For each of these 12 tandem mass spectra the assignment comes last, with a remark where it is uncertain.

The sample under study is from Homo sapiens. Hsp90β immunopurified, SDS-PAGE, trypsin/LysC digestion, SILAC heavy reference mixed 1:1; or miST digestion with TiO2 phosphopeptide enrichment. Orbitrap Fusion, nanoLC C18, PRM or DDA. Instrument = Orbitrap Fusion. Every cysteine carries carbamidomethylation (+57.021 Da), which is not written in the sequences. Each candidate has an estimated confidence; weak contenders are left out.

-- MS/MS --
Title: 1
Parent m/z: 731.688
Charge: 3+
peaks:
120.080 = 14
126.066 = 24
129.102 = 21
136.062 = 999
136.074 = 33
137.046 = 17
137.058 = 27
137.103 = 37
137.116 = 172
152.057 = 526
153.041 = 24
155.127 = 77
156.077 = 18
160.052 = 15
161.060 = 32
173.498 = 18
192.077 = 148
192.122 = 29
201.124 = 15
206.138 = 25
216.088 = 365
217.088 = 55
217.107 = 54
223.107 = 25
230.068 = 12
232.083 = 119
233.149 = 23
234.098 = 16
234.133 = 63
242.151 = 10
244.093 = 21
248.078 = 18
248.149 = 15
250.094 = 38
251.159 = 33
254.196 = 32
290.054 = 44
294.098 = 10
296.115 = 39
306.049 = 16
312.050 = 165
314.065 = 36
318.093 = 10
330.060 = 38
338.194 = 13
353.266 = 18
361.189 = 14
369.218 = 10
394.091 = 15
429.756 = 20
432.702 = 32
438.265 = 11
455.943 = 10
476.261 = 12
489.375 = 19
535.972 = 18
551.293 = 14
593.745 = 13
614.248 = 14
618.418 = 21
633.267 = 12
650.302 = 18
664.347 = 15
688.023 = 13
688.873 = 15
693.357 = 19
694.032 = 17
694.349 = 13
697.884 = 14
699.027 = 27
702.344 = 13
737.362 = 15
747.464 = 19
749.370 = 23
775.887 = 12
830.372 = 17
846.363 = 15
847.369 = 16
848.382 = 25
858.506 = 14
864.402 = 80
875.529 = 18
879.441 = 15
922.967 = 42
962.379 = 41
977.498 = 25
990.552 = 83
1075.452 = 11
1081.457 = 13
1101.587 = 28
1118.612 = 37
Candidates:
1. NK(+8)SNES(ph)VDIQDQEEK(+8)VVK(+8), 0.90
2. NK(+8)S(ph)NESVDIQDQEEK(+8)VVK(+8), 0.05
Positional isomers that this scan does not fully resolve.
Elemental formula: C68[13C]18H146N19[15N]6O38P; Protein: Telomere-associated protein RIF1 (RIF1, Q5UIP0); Protein positions: 1574-1591; Residues whose order the peaks leave open: N1-K2, N4-D8
Fragment assignments for the first candidate: y1 155.13; y2 254.20; y3 353.27; y4 489.38; y5 618.42; y6 747.46; y7 875.53; y7++ 438.27; y8 990.55; y9 1118.61; b2 251.16; b3 338.19; b8 962.38; b9 1075.45; y1-H2O 137.12; y7-NH3 858.51; y7-NH3++ 429.76; y9-NH3 1101.59; y9-NH3++ 551.29; y15-H3PO4++ 879.44; y16-H3PO4++ 922.97; b2-H2O 233.15; b2-NH3 234.13; b6-H3PO4 650.30; b7-H3PO4 749.37; b8-H3PO4 864.40; b8-H3PO4++ 432.70; b9-H3PO4 977.50; b10-NH3++ 593.75; p-H3PO4+++ 699.03

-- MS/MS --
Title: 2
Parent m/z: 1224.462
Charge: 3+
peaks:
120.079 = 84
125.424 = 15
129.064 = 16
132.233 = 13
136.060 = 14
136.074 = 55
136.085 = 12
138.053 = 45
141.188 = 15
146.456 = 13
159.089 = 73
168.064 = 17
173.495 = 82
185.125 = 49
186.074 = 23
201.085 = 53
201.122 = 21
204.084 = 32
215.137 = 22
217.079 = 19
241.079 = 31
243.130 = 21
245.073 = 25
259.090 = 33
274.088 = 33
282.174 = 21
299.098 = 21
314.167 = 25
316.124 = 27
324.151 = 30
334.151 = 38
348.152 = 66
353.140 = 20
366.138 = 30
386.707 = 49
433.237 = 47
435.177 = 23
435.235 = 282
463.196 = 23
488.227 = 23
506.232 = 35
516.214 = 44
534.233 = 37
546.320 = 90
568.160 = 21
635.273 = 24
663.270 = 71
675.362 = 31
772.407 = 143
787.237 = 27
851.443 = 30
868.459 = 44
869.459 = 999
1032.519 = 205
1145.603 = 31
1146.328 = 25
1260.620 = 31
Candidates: not identified

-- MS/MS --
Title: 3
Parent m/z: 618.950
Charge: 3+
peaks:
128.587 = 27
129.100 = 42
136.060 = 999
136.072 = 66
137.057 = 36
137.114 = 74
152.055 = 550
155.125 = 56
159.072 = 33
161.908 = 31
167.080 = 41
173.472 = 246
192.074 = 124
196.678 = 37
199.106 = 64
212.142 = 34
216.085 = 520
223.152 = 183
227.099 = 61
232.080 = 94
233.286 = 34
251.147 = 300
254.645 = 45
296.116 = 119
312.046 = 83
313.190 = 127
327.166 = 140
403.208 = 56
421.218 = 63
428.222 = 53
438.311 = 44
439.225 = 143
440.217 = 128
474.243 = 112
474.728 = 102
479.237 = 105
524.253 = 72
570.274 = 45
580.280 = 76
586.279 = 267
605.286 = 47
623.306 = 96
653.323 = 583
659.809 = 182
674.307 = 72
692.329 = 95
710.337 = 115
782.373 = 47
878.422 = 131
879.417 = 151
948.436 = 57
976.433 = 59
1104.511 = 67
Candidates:
1. HLSTPSSVS(ph)PEPQDSAK(+8), 0.98
Elemental formula: C68[13C]6H120N19[15N]2O32P; Protein: Rho guanine nucleotide exchange factor 12 (ARHGEF12, Q9NZN5); Protein positions: 629-645; Residues whose order the peaks leave open: H1-L2, S3-T4, P5-S6, V8-S9, P12-Q13, S15-A16
Fragment assignments: y1 155.13; y3 313.19; y4 428.22; y6 653.32; y6++ 327.17; y7 782.37; y8 879.42; y8++ 440.22; b2 251.15; b4 439.23; b6 623.31; b7 710.34; y1-H2O 137.11; y9-H3PO4 948.44; y9-H3PO4++ 474.73; y10-H3PO4++ 524.25; y13-H3PO4++ 659.81; b4-H2O 421.22; b6-H2O 605.29; b7-H2O 692.33; b9-H3PO4 878.42; b11-H3PO4 1104.51; a2 223.15; p-H3PO4+++ 586.28; internal SA 159.07; internal TP 199.11; internal PE 227.10

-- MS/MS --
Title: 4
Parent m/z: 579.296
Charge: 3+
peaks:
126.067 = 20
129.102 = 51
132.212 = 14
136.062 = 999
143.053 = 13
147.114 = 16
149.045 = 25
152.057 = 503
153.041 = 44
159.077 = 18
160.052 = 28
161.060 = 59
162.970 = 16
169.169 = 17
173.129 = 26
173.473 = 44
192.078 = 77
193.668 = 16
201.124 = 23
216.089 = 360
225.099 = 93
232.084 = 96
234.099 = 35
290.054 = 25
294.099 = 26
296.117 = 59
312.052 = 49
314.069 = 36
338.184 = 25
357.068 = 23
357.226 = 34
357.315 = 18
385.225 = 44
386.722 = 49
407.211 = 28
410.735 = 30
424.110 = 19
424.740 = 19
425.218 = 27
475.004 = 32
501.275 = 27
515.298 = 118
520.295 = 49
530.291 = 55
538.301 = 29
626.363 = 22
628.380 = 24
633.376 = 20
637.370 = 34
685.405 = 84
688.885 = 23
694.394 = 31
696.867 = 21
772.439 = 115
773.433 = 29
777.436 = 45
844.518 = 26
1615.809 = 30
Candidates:
1. SHLSLVGTASGLGS(ph)NKK, 0.98
Elemental formula: C70H123N22O27P; Protein: Ataxin-7-like protein 3 (ATXN7L3, Q14CW9); Protein positions: 313-329; Residues whose order the peaks leave open: S1-H2, T8-K16
Fragment assignments: y1 147.11; b2 225.10; b3 338.18; b4 425.22; b5 538.30; b6 637.37; b7 694.39; y1-H2O 129.10; y5-H3PO4 515.30; y6-H3PO4 628.38; y7-H3PO4 685.41; y8-H3PO4 772.44; y8-H3PO4++ 386.72; y11-H3PO4++ 501.28; b4-H2O 407.21; b5-H2O 520.30; b8-H2O 777.44; b9-H2O++ 424.74; y8-H3PO4 isotope 773.43

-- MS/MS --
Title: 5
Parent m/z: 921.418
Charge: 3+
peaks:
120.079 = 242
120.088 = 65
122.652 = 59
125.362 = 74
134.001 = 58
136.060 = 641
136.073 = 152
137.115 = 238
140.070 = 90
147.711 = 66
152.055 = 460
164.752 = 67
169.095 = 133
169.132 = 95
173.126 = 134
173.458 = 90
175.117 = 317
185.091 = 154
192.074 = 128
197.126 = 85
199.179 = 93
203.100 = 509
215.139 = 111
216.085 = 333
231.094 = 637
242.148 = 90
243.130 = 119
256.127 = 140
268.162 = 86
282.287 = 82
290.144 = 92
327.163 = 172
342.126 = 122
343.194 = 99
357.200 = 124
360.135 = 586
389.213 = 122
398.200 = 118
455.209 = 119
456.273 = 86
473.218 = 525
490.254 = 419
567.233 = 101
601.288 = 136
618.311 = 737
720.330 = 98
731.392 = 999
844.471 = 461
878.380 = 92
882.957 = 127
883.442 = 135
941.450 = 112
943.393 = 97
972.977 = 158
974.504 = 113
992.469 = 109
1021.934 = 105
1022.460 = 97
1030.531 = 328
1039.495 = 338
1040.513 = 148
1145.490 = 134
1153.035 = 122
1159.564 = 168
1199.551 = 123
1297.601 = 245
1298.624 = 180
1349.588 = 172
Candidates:
1. TEELIES(ph)PKLESS(ph)EGEIIQTVDR, 0.50
2. TEELIES(ph)PKLES(ph)SEGEIIQTVDR, 0.35
3. TEELIESPKLES(ph)S(ph)EGEIIQTVDR, 0.10
Positional isomers that this scan does not fully resolve.
Protein: Protein SCAF11 (SCAF11, Q99590); Protein positions: 602-624
Fragment assignments for the first candidate: y1 175.12; y2 290.14; y3 389.21; y4 490.25; y5 618.31; y6 731.39; y7 844.47; y9 1030.53; y10 1159.56; y19++ 1145.49; b2 231.09; b3 360.14; b4 473.22; b11 1349.59; y5-NH3 601.29; y6-H2O++ 357.20; y20-H3PO4++ 1153.04; b3-H2O 342.13; b4-H2O 455.21; a2 203.10; internal EL-CO 215.14; internal IQ 242.15; internal EL 243.13; internal IQT 343.19; internal IIQT 456.27

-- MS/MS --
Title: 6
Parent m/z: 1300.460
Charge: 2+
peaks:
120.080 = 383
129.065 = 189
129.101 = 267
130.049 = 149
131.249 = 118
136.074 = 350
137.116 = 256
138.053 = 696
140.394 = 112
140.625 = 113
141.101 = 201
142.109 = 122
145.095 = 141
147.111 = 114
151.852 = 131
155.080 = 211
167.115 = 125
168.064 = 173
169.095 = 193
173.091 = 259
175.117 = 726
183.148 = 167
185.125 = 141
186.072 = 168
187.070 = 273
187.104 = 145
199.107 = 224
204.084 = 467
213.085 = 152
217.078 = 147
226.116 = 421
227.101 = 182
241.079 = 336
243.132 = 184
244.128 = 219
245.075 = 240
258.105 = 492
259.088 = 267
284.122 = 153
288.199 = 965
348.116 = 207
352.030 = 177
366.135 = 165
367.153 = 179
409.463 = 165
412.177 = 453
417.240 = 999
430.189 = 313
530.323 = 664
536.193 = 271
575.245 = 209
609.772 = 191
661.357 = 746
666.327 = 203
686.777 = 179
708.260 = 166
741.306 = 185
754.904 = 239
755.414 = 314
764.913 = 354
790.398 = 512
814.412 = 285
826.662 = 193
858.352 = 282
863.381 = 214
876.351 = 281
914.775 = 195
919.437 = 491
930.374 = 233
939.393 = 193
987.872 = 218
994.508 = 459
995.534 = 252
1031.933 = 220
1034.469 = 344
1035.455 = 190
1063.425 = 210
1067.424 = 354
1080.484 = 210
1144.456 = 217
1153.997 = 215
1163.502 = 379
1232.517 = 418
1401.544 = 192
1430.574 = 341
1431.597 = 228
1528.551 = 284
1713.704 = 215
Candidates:
1. TAAGEYDS(ph)VS(ph)ES(ph)EDEEMLEIR, 0.99
Elemental formula: C96H153N24O52P3S; Protein: GTP-binding protein 4 (GTPBP4, Q9BZE4); Protein positions: 461-481; Residues whose order the peaks leave open: T1-A2, G4-E5, Y6-D7, S8-S12
Fragment assignments: y1 175.12; y2 288.20; y3 417.24; y4 530.32; y5 661.36; y6 790.40; y7 919.44; y8 1034.47; y9 1163.50; b2 173.09; b3 244.13; b5 430.19; b7 708.26; y10-H3PO4 1232.52; y12-H3PO4 1528.55; b2-H2O 155.08; b3-H2O 226.12; b5-H2O 412.18; b6-H2O 575.25; b9-H3PO4 876.35; a2 145.10; internal AGE 258.11; immonium Y 136.07; y8 isotope 1035.46

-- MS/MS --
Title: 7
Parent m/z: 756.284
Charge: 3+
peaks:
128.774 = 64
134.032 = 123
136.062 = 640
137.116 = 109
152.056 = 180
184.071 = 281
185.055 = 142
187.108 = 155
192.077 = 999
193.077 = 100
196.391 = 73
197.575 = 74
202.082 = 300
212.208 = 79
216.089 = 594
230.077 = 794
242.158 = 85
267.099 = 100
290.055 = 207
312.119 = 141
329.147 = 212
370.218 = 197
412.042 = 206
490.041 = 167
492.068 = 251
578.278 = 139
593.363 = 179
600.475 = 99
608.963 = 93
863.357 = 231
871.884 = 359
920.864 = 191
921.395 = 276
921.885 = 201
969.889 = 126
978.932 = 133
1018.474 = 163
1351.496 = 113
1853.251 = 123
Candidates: none found

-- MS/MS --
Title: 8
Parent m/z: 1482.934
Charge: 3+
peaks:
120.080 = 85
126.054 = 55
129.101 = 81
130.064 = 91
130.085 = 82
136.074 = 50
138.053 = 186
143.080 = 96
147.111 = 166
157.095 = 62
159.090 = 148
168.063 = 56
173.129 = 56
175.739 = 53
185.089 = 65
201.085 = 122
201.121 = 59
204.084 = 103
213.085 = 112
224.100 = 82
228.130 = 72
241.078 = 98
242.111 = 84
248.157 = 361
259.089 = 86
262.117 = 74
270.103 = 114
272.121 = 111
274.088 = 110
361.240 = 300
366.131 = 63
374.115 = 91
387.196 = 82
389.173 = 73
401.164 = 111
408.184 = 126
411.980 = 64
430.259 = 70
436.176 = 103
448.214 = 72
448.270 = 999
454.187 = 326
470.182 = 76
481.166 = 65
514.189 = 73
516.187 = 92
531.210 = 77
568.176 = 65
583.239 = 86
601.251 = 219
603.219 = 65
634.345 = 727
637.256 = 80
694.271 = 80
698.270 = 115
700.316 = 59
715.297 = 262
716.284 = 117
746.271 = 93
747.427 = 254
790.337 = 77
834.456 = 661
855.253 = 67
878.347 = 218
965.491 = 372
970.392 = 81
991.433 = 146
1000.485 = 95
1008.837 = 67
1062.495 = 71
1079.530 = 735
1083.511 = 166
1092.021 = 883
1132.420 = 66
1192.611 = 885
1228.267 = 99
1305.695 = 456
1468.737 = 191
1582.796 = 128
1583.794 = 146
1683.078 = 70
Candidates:
1. AAEEDETQNQHDDS(ph)S(ph)SDSGTPSGPDFNYILNMSLWSLTK, 0.15
2. AAEEDETQNQHDDS(ph)SS(ph)DSGTPSGPDFNYILNMSLWSLTK, 0.10
3. AAEEDETQNQHDDS(ph)SSDS(ph)GTPSGPDFNYILNMSLWSLTK, 0.10
4. AAEEDETQNQHDDSS(ph)S(ph)DSGTPSGPDFNYILNMSLWSLTK, 0.10
Positional isomers that this scan does not fully resolve.
Fragment assignments for the first candidate: y1 147.11; y2 248.16; y3 361.24; y4 448.27; y5 634.35; y6 747.43; y7 834.46; y8 965.49; y9 1079.53; y10 1192.61; y11 1305.70; y12 1468.74; y13 1582.80; y19++ 1092.02; b2 143.08; b3 272.12; b4 401.16; b5 516.19; b7 746.27; y1-H2O 129.10; y1-NH3 130.09; y4-H2O 430.26; y9-NH3 1062.50; y19-NH3++ 1083.51; internal PS-CO 157.10; internal SL-CO 173.13; internal PS 185.09; internal AE 201.09; internal SL 201.12; internal PD 213.09; internal PSG-H2O 224.10; internal LN 228.13; internal EE-H2O 241.08; internal PSG 242.11; internal EE 259.09; internal FN 262.12; internal GPD 270.10; internal EED 374.12; internal SLW 387.20; internal PSGPD 454.19; internal PSGPDF 601.25; internal PDFNY 637.26; immonium F 120.08; immonium Y 136.07; immonium W 159.09; y13 isotope 1583.79

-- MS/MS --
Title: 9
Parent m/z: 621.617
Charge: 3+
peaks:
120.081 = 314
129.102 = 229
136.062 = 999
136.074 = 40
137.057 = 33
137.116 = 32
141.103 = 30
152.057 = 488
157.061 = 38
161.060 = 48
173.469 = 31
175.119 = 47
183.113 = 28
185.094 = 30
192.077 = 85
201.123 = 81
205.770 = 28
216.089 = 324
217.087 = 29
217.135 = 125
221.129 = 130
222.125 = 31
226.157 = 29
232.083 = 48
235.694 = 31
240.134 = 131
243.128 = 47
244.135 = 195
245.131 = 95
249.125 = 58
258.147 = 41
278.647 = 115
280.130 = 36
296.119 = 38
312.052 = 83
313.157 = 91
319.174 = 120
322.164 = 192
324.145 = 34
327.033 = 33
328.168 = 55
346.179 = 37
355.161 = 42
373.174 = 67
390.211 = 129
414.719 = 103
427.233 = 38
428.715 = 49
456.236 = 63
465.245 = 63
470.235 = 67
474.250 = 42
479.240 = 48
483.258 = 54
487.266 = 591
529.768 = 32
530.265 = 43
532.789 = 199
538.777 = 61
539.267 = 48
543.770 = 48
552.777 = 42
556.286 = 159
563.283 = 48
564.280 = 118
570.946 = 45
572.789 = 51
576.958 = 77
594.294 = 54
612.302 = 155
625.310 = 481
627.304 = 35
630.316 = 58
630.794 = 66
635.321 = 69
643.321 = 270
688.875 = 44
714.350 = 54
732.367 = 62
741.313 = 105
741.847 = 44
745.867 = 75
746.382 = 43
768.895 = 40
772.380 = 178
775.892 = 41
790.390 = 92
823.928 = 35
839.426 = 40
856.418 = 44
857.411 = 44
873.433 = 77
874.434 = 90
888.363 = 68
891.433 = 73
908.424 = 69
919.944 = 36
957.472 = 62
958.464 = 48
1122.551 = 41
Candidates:
1. EKDKEPFTFSS(ph)PASGR, 0.98
Elemental formula: C78H120N21O30P; Protein: Transcription initiation factor TFIID subunit 2 (TAF2, Q6P1X5); Protein positions: 1175-1190; Residues whose order the peaks leave open: E1-K2, K4-E5, P6-F7, S10-S11, S14-G15
Fragment assignments: y1 175.12; y3 319.17; y4 390.21; y5 487.27; y5++ 244.14; y8 888.36; b2 258.15; b3 373.17; b5 630.32; b7 874.43; b9 1122.55; y5-NH3 470.24; y6-H3PO4 556.29; y6-H3PO4++ 278.65; y7-H3PO4 643.32; y7-H3PO4++ 322.16; y8-H3PO4 790.39; y9-H3PO4 891.43; b2-H2O 240.13; b3-H2O 355.16; b4-H2O 483.26; b5-H2O 612.30; b7-H2O 856.42; b7-NH3 857.41; b7-H2O++ 428.72; b8-H2O 957.47; b8-NH3 958.46; b8-H2O++ 479.24; b9-H2O++ 552.78; internal PASG 313.16; internal PFT-H2O 328.17; internal PFT 346.18; immonium F 120.08

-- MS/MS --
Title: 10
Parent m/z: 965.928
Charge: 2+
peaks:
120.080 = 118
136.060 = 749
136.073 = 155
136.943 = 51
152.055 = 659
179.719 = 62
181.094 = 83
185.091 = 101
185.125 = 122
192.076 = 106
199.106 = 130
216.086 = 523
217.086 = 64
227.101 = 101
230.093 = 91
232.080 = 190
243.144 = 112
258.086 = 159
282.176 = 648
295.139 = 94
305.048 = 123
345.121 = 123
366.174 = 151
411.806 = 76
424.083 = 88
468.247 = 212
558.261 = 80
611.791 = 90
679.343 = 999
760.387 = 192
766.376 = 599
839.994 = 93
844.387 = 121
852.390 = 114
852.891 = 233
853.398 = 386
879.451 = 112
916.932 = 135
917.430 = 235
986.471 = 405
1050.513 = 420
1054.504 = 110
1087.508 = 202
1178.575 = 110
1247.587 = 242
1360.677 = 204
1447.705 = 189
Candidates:
1. AGPCSLS(ph)QGNLSPNWPR(+10), 0.98
Elemental formula: C72[13C]6H122N21[15N]4O28PS; Protein: Rho GTPase-activating protein 6 (ARHGAP6, O43182); Protein positions: 766-782; Residues whose order the peaks leave open: A1-S7, G9-N10, P13-N14
Fragment assignments: y1 185.13; y2 282.18; y3 468.25; y5 679.34; y6 766.38; y7 879.45; y9 1050.51; y10 1178.58; y11-H3PO4 1247.59; y12-H3PO4 1360.68; y13-H3PO4 1447.71; y15-H3PO4++ 852.89; p-H3PO4++ 916.93; internal SP 185.09; internal PC-CO 230.09; internal PC 258.09; internal PCS 345.12; y15-H3PO4++ isotope 853.40; p-H3PO4++ isotope 917.43

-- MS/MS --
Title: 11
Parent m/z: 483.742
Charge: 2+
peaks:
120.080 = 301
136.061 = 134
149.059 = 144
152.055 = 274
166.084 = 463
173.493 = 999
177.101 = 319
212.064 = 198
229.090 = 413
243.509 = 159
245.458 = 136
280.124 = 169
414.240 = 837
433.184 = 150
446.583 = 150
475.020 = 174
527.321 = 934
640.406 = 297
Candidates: no reliable match

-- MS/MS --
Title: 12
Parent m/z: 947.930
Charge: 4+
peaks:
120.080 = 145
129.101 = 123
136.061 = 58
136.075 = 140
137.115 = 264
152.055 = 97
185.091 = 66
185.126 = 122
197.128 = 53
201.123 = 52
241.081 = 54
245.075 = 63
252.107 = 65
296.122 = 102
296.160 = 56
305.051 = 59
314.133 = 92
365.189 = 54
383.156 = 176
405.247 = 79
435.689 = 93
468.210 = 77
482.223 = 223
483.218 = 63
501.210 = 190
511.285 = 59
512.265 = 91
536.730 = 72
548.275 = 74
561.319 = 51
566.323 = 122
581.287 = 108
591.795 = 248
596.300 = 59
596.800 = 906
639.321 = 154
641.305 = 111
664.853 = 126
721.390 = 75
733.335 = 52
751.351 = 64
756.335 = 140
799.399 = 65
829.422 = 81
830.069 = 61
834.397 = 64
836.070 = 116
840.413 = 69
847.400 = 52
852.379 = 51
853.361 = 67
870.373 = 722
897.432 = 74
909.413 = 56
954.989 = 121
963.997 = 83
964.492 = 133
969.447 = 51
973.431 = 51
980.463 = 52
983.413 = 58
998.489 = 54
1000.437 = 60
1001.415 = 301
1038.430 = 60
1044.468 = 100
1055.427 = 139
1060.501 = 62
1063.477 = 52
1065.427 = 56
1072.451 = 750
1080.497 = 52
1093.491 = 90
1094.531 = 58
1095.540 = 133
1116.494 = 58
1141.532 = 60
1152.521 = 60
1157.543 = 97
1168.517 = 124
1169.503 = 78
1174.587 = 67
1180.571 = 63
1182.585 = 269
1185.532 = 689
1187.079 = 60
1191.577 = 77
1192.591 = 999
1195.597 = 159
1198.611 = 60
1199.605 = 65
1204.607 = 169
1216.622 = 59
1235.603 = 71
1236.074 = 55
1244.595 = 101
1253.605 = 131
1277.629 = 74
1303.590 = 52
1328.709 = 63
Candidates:
1. HNLFEDNMALPSES(ph)VS(ph)SLTDLK(+8)PPTGSNQASPAR(+10), 0.25
2. HNLFEDNMALPSES(ph)VSS(ph)LTDLK(+8)PPTGSNQASPAR(+10), 0.25
3. HNLFEDNMALPS(ph)ESVS(ph)SLTDLK(+8)PPTGSNQASPAR(+10), 0.15
4. HNLFEDNMALPS(ph)ESVSS(ph)LTDLK(+8)PPTGSNQASPAR(+10), 0.15
Positional isomers that this scan does not fully resolve.
Protein: Protein Niban 1 (NIBAN1, Q9BZQ8); Protein positions: 566-599
Fragment assignments for the first candidate: y1 185.13; y5 511.29; y8 840.41; y9 897.43; y10 998.49; y11 1095.54; y11++ 548.28; y12 1192.59; y12++ 596.80; y13 1328.71; y13++ 664.85; y14++ 721.39; y16++ 829.42; b2 252.11; b3 365.19; b4 512.27; b5 641.31; b6 756.34; b7 870.37; b7++ 435.69; b8 1001.42; b8++ 501.21; b9 1072.45; b9++ 536.73; b10 1185.53; b29+++ 1093.49; y10-H2O 980.46; y12-H2O 1174.59; y19-H3PO4++ 964.00; y24-H3PO4++ 1253.61; b7-H2O 852.38; b7-NH3 853.36; b8-H2O 983.41; b9-NH3 1055.43; b10-NH3 1168.52; a8 973.43; a9 1044.47; a10 1157.54; internal PS 185.09; internal SL 201.12; internal ED 245.08; internal PSE-H2O 296.12; internal PPT 296.16; internal PSE 314.13; immonium F 120.08; y19-H3PO4++ isotope 964.49; b10-NH3 isotope 1169.50